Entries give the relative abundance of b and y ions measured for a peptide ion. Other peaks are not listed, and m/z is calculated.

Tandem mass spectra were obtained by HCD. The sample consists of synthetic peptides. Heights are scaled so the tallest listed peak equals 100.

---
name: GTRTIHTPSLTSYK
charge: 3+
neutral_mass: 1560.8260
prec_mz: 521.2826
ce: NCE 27
mz_array: [147.113, 333.688, 384.212, 398.216, 448.740, 476.254, 498.256, 529.309, 611.340, 626.836, 666.368, 698.372, 708.367, 767.416, 795.425, 896.472]
intensity_array: [11, 61, 89, 57, 14, 4, 7, 11, 7, 7, 21, 11, 7, 18, 100, 14]
ann: ["y1", "b6^2+", "b7^2+", "y7^2+", "y8^2+", "b9^2+", "y4", "b5", "y5", "b12^2+", "b6", "y6", "b13^2+", "b7", "y7", "y8"]

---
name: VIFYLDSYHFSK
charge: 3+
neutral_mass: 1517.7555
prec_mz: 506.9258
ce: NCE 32
mz_array: [147.113, 213.160, 234.145, 360.228, 381.213, 384.687, 442.201, 498.743, 518.272, 580.275, 653.809, 681.336, 768.367, 883.394, 996.479, 1159.542, 1306.610]
intensity_array: [12, 66, 16, 4, 27, 8, 8, 23, 35, 22, 14, 13, 39, 88, 100, 22, 2]
ann: ["y1", "b2", "y2", "b3", "y3", "y6^2+", "y7^2+", "y8^2+", "y4", "y9^2+", "y10^2+", "y5", "y6", "y7", "y8", "y9", "y10"]

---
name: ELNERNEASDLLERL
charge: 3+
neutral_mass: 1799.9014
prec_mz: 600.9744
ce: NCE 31
mz_array: [132.102, 243.134, 265.668, 288.203, 322.211, 357.177, 417.246, 443.207, 478.725, 522.241, 530.330, 579.755, 642.321, 643.414, 658.352, 722.873, 756.363, 757.360, 758.441, 779.895, 836.437, 845.473, 885.406, 956.443, 1043.475, 1045.552, 1158.502, 1271.586]
intensity_array: [2, 10, 4, 12, 5, 2, 60, 7, 4, 2, 100, 5, 2, 52, 12, 14, 3, 2, 42, 90, 8, 80, 8, 7, 2, 2, 11, 3]
ann: ["y1", "b2", "y4^2+", "y2", "y5^2+", "b3", "y3", "b7^2+", "b8^2+", "b9^2+", "y4", "b10^2+", "b5", "y5", "y11^2+", "y12^2+", "b6", "b13^2+", "y6", "y13^2+", "y14^2+", "y7", "b7", "b8", "b9", "y9", "b10", "b11"]

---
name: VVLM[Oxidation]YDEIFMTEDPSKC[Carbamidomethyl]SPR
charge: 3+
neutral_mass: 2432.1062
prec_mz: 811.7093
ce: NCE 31
mz_array: [175.119, 199.144, 272.172, 312.228, 359.204, 416.211, 459.264, 473.724, 519.234, 538.245, 588.769, 647.329, 654.290, 727.824, 734.361, 784.366, 831.414, 848.887, 866.396, 906.401, 946.441, 987.932, 1061.450, 1075.484, 1117.992, 1167.526, 1176.531, 1307.572, 1454.640]
intensity_array: [3, 59, 8, 22, 9, 30, 6, 3, 13, 2, 9, 3, 15, 31, 6, 23, 100, 22, 2, 34, 21, 88, 26, 19, 23, 2, 30, 20, 20]
ann: ["y1", "b2", "y2", "b3", "y3", "y7^2+", "b4", "y8^2+", "y4", "y9^2+", "y10^2+", "y5", "y11^2+", "y12^2+", "y6", "y13^2+", "y7", "y14^2+", "b7", "y15^2+", "y8", "y16^2+", "y17^2+", "y9", "y18^2+", "y19^2+", "y10", "y11", "y12"]

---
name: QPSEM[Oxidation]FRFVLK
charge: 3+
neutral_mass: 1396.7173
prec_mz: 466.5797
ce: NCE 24
mz_array: [147.113, 260.197, 331.721, 405.255, 478.773, 506.334, 543.294, 586.810, 626.313, 635.337]
intensity_array: [13, 5, 3, 12, 26, 2, 19, 100, 5, 5]
ann: ["y1", "y2", "y5^2+", "y6^2+", "y7^2+", "y4", "y8^2+", "y9^2+", "b10^2+", "y10^2+"]

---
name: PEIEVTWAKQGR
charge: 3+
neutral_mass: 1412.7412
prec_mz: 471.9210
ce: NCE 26
mz_array: [227.103, 232.140, 244.651, 280.169, 340.187, 360.199, 373.209, 423.733, 469.229, 473.267, 488.294, 537.788, 559.331, 568.298, 594.330, 658.852, 669.345, 745.410, 846.458, 945.526, 1074.569]
intensity_array: [44, 4, 4, 5, 7, 16, 11, 13, 9, 24, 24, 38, 36, 7, 100, 58, 9, 24, 20, 9, 5]
ann: ["b2", "y2", "y4^2+", "y5^2+", "b3", "y3", "y6^2+", "y7^2+", "b4", "y8^2+", "y4", "y9^2+", "y5", "b5", "y10^2+", "y11^2+", "b6", "y6", "y7", "y8", "y9"]

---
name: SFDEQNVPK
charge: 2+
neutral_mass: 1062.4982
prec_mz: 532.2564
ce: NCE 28
mz_array: [147.113, 235.108, 244.166, 343.234, 350.135, 415.206, 457.277, 479.177, 488.740, 585.336, 607.236, 714.378, 721.279, 820.347, 829.405, 976.473]
intensity_array: [4, 30, 64, 5, 11, 1, 5, 2, 6, 10, 2, 18, 3, 8, 100, 2]
ann: ["y1", "b2", "y2", "y3", "b3", "y7^2+", "y4", "b4", "y8^2+", "y5", "b5", "y6", "b6", "b7", "y7", "y8"]

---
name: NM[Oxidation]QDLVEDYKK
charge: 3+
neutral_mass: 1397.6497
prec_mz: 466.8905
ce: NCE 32
mz_array: [147.113, 219.639, 262.086, 275.208, 277.153, 341.674, 390.144, 391.208, 438.271, 447.750, 505.171, 505.264, 553.298, 569.293, 618.255, 682.341, 717.324, 781.409, 894.493, 1009.520]
intensity_array: [46, 22, 31, 22, 7, 7, 6, 14, 35, 10, 74, 23, 46, 4, 28, 100, 5, 30, 6, 4]
ann: ["y1", "y3^2+", "b2", "y2", "y4^2+", "y5^2+", "b3", "y6^2+", "y3", "y7^2+", "b4", "y8^2+", "y4", "y9^2+", "b5", "y5", "b6", "y6", "y7", "y8"]

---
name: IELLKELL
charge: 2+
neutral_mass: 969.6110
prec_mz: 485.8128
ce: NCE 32
mz_array: [132.102, 243.134, 245.186, 356.218, 429.271, 502.324, 597.397, 615.408, 726.440, 728.492, 839.524, 857.534]
intensity_array: [41, 100, 19, 27, 17, 43, 34, 24, 34, 36, 18, 19]
ann: ["y1", "b2", "y2", "b3", "y7^2+", "y4", "b5", "y5", "b6", "y6", "b7", "y7"]

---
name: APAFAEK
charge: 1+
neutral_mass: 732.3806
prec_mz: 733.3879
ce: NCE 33
mz_array: [147.113, 169.097, 240.134, 276.155, 347.193, 387.203, 458.240, 494.261, 565.298, 587.282, 662.351]
intensity_array: [22, 53, 82, 25, 75, 100, 54, 85, 21, 40, 57]
ann: ["y1", "b2", "b3", "y2", "y3", "b4", "b5", "y4", "y5", "b6", "y6"]

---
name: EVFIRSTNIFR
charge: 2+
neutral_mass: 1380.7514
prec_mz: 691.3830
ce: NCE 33
mz_array: [175.119, 229.118, 322.187, 376.187, 435.271, 447.251, 503.793, 549.314, 577.327, 626.862, 645.372, 650.362, 732.404, 737.394, 833.452, 947.495, 1060.579, 1207.647]
intensity_array: [96, 45, 13, 26, 7, 5, 9, 10, 20, 100, 16, 16, 5, 66, 6, 44, 35, 26]
ann: ["y1", "b2", "y2", "b3", "y3", "y7^2+", "y8^2+", "y4", "y9^2+", "y10^2+", "b5", "y5", "b6", "y6", "b7", "b8", "b9", "b10"]